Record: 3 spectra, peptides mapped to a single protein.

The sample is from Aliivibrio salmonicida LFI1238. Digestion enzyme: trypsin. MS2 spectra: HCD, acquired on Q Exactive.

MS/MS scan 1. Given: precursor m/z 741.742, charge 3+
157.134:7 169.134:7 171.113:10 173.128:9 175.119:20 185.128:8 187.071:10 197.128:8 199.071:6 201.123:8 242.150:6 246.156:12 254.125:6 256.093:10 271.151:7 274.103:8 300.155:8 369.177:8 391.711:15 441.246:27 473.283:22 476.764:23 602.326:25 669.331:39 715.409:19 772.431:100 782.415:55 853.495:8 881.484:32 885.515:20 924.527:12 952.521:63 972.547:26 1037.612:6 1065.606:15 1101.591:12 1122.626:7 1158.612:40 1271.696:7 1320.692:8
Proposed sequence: NRPVSDLVALGESLGLENLAR (prob. 99%)
Assigned peaks: y1 = 175.119, y2 = 246.156, y4 = 473.283, y5 = 602.326, y6 = 715.409, y7 = 772.431, y8 = 885.515, y9 = 972.547, y10 = 1101.591, y11 = 1158.612, y12 = 1271.696, b2 = 271.151, b6 = 669.331, b7 = 782.415, b7++ = 391.711, b8 = 881.484, b8++ = 441.246, b9 = 952.521, b9++ = 476.764, b10 = 1065.606, b11 = 1122.626, b2-NH3 = 254.125, b13-H2O = 1320.692, a8 = 853.495, a9 = 924.527, a10 = 1037.612, int. AL-CO = 157.134, int. PV-CO = 169.134, int. VA = 171.113, int. SL-CO = 173.128, int. AL = 185.128, int. GE = 187.071, int. PV = 197.128, int. SL = 201.123, int. ALG = 242.150, int. GES-H2O = 256.093, int. GES = 274.103, int. LGE = 300.155

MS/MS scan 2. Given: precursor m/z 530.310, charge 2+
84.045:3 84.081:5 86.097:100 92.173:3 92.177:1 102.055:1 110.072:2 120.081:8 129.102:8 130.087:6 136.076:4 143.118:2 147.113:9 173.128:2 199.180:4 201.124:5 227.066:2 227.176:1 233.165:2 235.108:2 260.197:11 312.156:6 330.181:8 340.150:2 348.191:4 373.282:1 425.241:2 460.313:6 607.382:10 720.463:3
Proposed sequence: (-17.03)-QDIIFSILK (prob. 99%)
Assigned peaks: y1 = 147.113, y2 = 260.197, y3 = 373.282, y4 = 460.313, y5 = 607.382, y6 = 720.463, b2 = 227.066, b3 = 340.150, y1-H2O = 129.102, y1-NH3 = 130.087, a1 = 84.045, a3 = 312.156, int. SI-CO = 173.128, int. II-CO = 199.180, int. SI = 201.124, int. II = 227.176, int. FS = 235.108, int. IFS-H2O = 330.181, int. IFS = 348.191, immonium K-NH3 = 84.081, immonium L/I = 86.097, immonium F = 120.081

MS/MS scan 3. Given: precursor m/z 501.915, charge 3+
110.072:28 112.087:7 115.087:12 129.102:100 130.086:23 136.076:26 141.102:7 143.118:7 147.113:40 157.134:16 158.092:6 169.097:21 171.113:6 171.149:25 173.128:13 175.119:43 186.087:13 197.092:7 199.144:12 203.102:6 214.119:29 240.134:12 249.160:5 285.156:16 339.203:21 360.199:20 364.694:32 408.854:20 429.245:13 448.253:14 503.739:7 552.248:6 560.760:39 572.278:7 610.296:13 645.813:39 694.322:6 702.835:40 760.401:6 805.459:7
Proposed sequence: VNAVNYDRPDNAR (prob. 99%)
Assigned peaks: y1 = 175.119, y3 = 360.199, y5 = 572.278, y6++ = 364.694, y8++ = 503.739, y9++ = 560.760, y10++ = 610.296, y11++ = 645.813, y12++ = 702.835, b2 = 214.119, b3 = 285.156, y1-NH3 = 158.092, y9-NH3++ = 552.248, y12-NH3++ = 694.322, b2-NH3 = 197.092, int. AV-CO = 143.118, int. AV = 171.113, int. NA = 186.087, immonium R-NH3 = 112.087, immonium Y = 136.076

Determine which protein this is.
Transcription termination factor Rho (rho, B6EPA6).

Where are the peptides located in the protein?
NRPVSDLVALGESLGLENLAR (8-28), QDIIFSILK (32-40), VNAVNYDRPDNAR (116-128).

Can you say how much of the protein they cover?
They cover 43 of 419 residues (10%).